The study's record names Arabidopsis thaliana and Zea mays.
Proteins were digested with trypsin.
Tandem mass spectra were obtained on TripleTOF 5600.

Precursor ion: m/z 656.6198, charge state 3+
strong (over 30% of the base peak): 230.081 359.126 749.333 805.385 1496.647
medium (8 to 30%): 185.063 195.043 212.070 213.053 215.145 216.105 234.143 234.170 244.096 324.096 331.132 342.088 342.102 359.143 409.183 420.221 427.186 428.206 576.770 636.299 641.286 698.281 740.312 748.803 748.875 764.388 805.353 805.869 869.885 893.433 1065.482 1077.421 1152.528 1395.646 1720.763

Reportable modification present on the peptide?
No, nothing to report.

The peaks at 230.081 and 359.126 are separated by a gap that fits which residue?
For a gap of 129.045, the match is glutamate (E), with residue mass 129.043.

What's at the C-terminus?
Lysine, i.e. K.

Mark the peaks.
b2-H2O 212.07; b2-NH3 213.05; int. IT 215.15; int. TN 216.11; b2 230.08; y2 234.14; int. NE 244.10; a3 331.13; b3-NH3 342.09; b3 359.13; y4 420.22; y11++ 576.77; y6 636.30; y12++ 641.29; y13++ 698.28; y14-NH3++ 740.31; y14++ 748.80; y7 764.39; y15++ 805.35; y16++ 869.89; y8 893.43; y10 1065.48; y11 1152.53; y13 1395.65; y14 1496.65; y16-H2O 1720.76

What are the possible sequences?
  DNEITNESGDEKTDGESK, probability 99%